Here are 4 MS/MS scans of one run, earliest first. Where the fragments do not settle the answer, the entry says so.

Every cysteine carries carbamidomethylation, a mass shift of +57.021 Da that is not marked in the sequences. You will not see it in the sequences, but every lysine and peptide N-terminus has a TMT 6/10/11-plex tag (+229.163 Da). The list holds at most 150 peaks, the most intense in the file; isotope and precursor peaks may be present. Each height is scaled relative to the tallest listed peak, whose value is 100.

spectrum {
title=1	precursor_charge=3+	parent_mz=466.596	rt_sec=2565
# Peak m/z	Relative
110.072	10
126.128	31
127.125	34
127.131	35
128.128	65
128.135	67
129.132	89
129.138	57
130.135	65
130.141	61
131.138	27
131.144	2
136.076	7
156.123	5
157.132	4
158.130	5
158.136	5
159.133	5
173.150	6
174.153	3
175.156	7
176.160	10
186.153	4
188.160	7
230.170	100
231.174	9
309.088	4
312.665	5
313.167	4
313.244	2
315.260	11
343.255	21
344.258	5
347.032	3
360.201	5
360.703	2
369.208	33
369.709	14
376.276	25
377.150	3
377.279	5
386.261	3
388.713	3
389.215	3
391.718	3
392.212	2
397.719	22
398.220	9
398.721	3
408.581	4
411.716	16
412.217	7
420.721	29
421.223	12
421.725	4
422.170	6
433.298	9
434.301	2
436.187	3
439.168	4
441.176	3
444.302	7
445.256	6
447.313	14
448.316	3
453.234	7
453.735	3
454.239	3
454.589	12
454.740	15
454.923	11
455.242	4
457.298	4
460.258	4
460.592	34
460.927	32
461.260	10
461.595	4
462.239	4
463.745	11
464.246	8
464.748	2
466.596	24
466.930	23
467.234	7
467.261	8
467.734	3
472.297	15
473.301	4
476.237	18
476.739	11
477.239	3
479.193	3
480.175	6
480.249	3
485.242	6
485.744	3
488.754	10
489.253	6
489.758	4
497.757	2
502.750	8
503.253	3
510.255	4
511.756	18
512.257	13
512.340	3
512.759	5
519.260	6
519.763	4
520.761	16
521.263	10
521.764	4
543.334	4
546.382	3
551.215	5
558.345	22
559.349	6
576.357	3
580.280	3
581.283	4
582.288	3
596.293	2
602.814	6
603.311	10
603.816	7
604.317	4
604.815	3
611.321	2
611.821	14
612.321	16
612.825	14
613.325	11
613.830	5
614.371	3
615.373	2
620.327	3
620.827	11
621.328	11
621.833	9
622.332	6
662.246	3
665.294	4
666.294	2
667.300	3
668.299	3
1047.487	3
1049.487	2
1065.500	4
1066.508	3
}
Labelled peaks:
y1 +K	376.276
y2 +A	447.313
y7^2	463.745
b1 +L	343.255
b2 +E	472.297
b3 +A	543.334
b4 +A	614.371
y3-H2O	596.293
y7-H2O^2	454.740
y8-H2O^2	519.260
a1	315.260
a2	444.302
precursor-H2O^3	460.592
precursor^3	466.596
cleaved tag	230.170
reporter ion	126.128
reporter ion	127.125
reporter ion	127.131
reporter ion	128.128
reporter ion	128.135
reporter ion	129.132
reporter ion	129.138
reporter ion	130.135
reporter ion	130.141
reporter ion	131.138
reporter ion	131.144
cleaved tag 13C	231.174
b1 13C	344.258
y1 13C	377.279
y2 13C	448.316
y7-H2O^2 13C	455.242
precursor-H2O^3 13C	460.927
precursor-H2O^3 13C2	461.260
precursor-H2O^3 13C3	461.595
y7^2 13C	464.246
y7^2 13C2	464.748
precursor^3 13C	466.930
precursor^3 13C2	467.261
b2 13C	473.301
y8-H2O^2 13C	519.763
Likeliest peptide: LEAALGEAK + a calcium ion in place of two protons (+37.947 Da) (site open)
ID confidence: 90%
Next best: n/a

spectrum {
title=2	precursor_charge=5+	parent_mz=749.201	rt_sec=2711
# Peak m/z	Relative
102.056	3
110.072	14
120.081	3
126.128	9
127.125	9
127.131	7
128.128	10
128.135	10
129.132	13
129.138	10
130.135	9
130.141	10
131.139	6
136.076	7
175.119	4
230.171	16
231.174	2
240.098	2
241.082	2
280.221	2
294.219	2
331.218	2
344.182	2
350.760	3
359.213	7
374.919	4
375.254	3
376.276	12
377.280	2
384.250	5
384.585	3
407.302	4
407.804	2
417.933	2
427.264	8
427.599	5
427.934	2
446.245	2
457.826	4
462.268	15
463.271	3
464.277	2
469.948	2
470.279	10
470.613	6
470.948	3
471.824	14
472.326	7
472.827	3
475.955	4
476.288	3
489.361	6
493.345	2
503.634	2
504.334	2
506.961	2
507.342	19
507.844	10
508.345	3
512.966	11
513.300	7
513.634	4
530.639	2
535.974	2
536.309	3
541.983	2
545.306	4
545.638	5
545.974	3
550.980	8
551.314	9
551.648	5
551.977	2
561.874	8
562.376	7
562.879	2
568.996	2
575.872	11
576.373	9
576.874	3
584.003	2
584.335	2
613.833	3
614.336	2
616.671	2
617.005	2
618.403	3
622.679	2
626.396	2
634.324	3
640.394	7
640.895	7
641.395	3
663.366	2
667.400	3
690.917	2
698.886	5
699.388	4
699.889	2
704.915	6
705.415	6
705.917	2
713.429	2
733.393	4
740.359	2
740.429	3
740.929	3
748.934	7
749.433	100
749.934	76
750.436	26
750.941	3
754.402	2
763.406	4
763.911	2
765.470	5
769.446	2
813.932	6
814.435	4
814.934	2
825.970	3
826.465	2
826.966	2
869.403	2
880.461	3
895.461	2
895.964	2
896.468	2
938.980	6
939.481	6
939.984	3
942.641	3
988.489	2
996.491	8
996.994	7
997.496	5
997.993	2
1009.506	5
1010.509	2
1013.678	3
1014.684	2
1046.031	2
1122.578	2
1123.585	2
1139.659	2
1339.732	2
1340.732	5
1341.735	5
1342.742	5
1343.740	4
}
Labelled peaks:
y1 +R	175.119
y4 +SIS	462.268
y6 +YD	740.359
y7 +E	869.403
y8^2 +K	613.833
y9^2 +V	663.366
y10^2 +A	698.886
y11^2 +E	763.406
y12^2 +T	813.932
y13^2 +Y	895.461
y14^2 +S	938.980
y15^2 +D	996.491
y16^2 +V	1046.031
b1^2 +K	294.219
b2^2 +L	350.760
b3^2 +L	407.302
b4 +E	942.641
b4^2	471.824
b5 +A	1013.678
b5^2	507.342
b6^2 +H	575.872
b6^3	384.250
b7^2 +E	640.394
b7^3	427.264
b8^2 +E	704.915
b8^3	470.279
b9^3 +Q	512.966
b10^2 +N	825.970
b10^3	550.980
b11^3 +V	584.003
y11-H2O^2	754.402
immonium E	102.056
immonium H	110.072
immonium Y	136.076
cleaved tag	230.171
reporter ion	126.128
reporter ion	127.125
reporter ion	127.131
reporter ion	128.128
reporter ion	128.135
reporter ion	129.132
reporter ion	129.138
reporter ion	130.135
reporter ion	130.141
reporter ion	131.139
cleaved tag 13C	231.174
b6^3 13C	384.585
b3^2 13C	407.804
b7^3 13C	427.599
b7^3 13C2	427.934
y4 13C	463.271
y4 13C2	464.277
b8^3 13C	470.613
b8^3 13C2	470.948
b4^2 13C	472.326
b4^2 13C2	472.827
b5^2 13C	507.844
b5^2 13C2	508.345
b9^3 13C	513.300
b9^3 13C2	513.634
b10^3 13C	551.314
b10^3 13C2	551.648
b10^3 13C3	551.977
b6^2 13C	576.373
b6^2 13C2	576.874
b11^3 13C	584.335
y8^2 13C	614.336
b7^2 13C	640.895
b7^2 13C2	641.395
y10^2 13C	699.388
y10^2 13C2	699.889
b8^2 13C	705.415
b8^2 13C2	705.917
y11^2 13C	763.911
y12^2 13C	814.435
y12^2 13C2	814.934
b10^2 13C	826.465
b10^2 13C2	826.966
y13^2 13C	895.964
y13^2 13C2	896.468
y14^2 13C	939.481
y14^2 13C2	939.984
y15^2 13C	996.994
y15^2 13C2	997.496
y15^2 13C3	997.993
b5 13C	1014.684
Likeliest peptide: KLLEAHEEQNVDSYTEAVKEYDSISR selected as M+1
ID confidence: 99%
Next best: n/a
Order taken from the database: Y21-D22, S23-S25

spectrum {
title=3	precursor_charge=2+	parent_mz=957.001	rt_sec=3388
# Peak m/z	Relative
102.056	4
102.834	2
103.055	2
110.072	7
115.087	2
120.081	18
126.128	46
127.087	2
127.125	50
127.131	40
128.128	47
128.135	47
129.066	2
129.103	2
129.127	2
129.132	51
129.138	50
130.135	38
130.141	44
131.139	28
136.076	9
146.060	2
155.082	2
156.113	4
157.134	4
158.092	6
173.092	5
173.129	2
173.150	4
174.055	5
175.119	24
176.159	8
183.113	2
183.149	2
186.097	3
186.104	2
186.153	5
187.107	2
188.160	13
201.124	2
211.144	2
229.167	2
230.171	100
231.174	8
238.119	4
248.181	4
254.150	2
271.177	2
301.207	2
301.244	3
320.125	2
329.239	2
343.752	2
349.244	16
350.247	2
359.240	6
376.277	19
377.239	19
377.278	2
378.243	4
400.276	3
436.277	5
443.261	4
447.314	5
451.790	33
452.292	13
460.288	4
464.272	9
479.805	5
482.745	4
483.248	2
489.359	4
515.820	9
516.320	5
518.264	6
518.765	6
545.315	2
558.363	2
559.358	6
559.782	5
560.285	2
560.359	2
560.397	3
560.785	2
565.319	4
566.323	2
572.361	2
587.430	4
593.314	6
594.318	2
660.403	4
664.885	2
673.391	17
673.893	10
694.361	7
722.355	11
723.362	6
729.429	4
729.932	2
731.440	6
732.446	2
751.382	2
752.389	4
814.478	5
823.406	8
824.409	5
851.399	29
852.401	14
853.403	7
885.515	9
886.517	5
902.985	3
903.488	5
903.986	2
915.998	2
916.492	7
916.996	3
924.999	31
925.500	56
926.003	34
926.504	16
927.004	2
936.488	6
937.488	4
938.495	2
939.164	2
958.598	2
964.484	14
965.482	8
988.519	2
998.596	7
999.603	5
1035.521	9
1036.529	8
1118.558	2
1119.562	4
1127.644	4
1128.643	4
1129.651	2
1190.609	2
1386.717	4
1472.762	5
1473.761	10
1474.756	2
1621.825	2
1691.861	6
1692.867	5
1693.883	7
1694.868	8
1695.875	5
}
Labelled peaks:
y1 +R	175.119
y3 +AL	359.240
y4 +T	460.288
y5 +V	559.358
y6 +T	660.403
y7 +A	731.440
b3 +YSP[+15.9949]	593.314
b4 +E	722.355
b5 +E	851.399
b6 +I	964.484
b7 +A	1035.521
y1-NH3	158.092
y2-NH3	271.177
y4-NH3	443.261
y8-CH4SO	814.478
y9-CH4SO	885.515
y10-CH4SO	998.596
y11-CH4SO	1127.644
b8-CH4SO	1118.558
a3	565.319
a4	694.361
a5	823.406
a6	936.488
precursor-CH4SO^2	924.999
immonium E	102.056
immonium Y	136.076
cleaved tag	230.171
reporter ion	126.128
reporter ion	127.125
reporter ion	127.131
reporter ion	128.128
reporter ion	128.135
reporter ion	129.127
reporter ion	129.132
reporter ion	129.138
reporter ion	130.135
reporter ion	130.141
reporter ion	131.139
cleaved tag 13C	231.174
y5 13C	560.359
a3 13C	566.323
b3 13C	594.318
b4 13C	723.362
y7 13C	732.446
a5 13C	824.409
b5 13C	852.401
b5 13C2	853.403
y9-CH4SO 13C	886.517
precursor-CH4SO^2 13C	925.500
precursor-CH4SO^2 13C2	926.003
precursor-CH4SO^2 13C3	926.504
a6 13C	937.488
a6 13C2	938.495
b6 13C	965.482
y10-CH4SO 13C	999.603
b7 13C	1036.529
y11-CH4SO 13C	1128.643
y11-CH4SO 13C2	1129.651
Likeliest peptide: YSP[+15.9949]EEIAM[+15.9949]ATVTALR
ID confidence: 70%
Next best: n/a

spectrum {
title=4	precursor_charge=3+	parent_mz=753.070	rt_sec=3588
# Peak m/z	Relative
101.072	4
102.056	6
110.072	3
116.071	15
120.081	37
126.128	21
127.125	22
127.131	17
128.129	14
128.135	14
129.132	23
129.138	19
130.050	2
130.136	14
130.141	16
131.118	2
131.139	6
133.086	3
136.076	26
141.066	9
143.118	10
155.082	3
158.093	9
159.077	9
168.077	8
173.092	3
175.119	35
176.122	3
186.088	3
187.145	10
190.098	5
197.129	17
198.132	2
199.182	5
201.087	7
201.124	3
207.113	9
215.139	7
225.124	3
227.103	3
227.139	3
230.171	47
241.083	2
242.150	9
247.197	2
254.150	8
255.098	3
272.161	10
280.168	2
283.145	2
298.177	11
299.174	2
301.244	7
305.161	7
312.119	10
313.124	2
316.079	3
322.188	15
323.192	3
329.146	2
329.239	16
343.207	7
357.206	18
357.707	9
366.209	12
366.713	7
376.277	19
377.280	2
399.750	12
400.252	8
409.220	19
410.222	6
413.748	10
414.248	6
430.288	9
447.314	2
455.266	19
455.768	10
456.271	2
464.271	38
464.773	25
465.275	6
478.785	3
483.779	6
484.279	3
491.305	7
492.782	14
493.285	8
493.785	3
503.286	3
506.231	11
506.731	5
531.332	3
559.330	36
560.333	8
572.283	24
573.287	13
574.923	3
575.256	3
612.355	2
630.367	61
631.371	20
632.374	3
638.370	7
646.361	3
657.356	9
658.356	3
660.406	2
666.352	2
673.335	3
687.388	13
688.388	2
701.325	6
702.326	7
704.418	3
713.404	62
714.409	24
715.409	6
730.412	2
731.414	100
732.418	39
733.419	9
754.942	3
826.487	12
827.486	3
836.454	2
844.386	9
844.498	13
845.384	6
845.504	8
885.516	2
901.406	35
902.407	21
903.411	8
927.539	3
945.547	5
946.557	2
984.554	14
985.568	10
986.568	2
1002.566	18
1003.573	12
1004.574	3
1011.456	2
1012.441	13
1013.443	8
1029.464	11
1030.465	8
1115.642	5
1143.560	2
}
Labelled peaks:
y1 +R	175.119
y2 +F	322.188
y3 +S	409.220
y4 +Y	572.283
y5 +E	701.325
y6 +E[+14.0157]	844.386
y7 +G	901.406
y8 +Q	1029.464
b1 +V	329.239
b2 +T	430.288
b3 +E	559.330
b4 +A	630.367
b5 +T	731.414
b6 +I	844.498
b7 +T	945.547
b8 +G	1002.566
b9 +L	1115.642
y1-NH3	158.093
y2-NH3	305.161
y8-H2O	1011.456
y8-NH3	1012.441
y8-H2O^2	506.231
b4-H2O	612.355
b5-H2O	713.404
b6-H2O	826.487
b7-H2O	927.539
b8-H2O	984.554
a1	301.244
a3	531.332
internal-TG-H2O	141.066
internal-AT-H2O	155.082
internal-TG	159.077
internal-AT	173.092
internal-QG	186.088
internal-TI-CO	187.145
internal-TI-H2O	197.129
internal-EA	201.087
internal-TI	215.139
internal-IQ	242.150
internal-ITG-H2O	254.150
internal-ITG	272.161
internal-IQG	299.174
internal-QGE[+14.0157]	329.146
immonium Q	101.072
immonium E	102.056
immonium F	120.081
immonium Y	136.076
cleaved tag	230.171
reporter ion	126.128
reporter ion	127.125
reporter ion	127.131
reporter ion	128.129
reporter ion	128.135
reporter ion	129.132
reporter ion	129.138
reporter ion	130.136
reporter ion	130.141
reporter ion	131.139
y1 13C	176.122
internal-TI-H2O 13C	198.132
y2 13C	323.192
y3 13C	410.222
y8-H2O^2 13C	506.731
b3 13C	560.333
y4 13C	573.287
b4 13C	631.371
b4 13C2	632.374
b5-H2O 13C	714.409
b5-H2O 13C2	715.409
b5 13C	732.418
b5 13C2	733.419
b6-H2O 13C	827.486
y6 13C	845.384
b6 13C	845.504
y7 13C	902.407
y7 13C2	903.411
b7 13C	946.557
b8 13C	1003.573
b8 13C2	1004.574
y8-NH3 13C	1013.443
y8 13C	1030.465
Likeliest peptide: VTEATITGLIQGE[+14.0157]EYSFR
ID confidence: 85%
Next best: n/a
Order taken from the database: none

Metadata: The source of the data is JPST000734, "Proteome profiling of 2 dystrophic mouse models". Sampled organism(s): Mus musculus. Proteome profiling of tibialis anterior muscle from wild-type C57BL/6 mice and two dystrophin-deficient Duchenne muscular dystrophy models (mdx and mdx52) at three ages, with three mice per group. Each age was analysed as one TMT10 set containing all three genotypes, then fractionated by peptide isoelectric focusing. Recorded for this sample: strain: C57BL/6 background; material: tibialis anterior muscle; health: mixed: healthy and Duchenne muscular dystrophy models; multiplexed genotypes: wild type, mdx, mdx52 (3 mice each); fraction: IEF fraction 48. Enzymatic digestion was performed using trypsin. The measurements used Q Exactive as the mass spectrometer and HCD for fragmentation.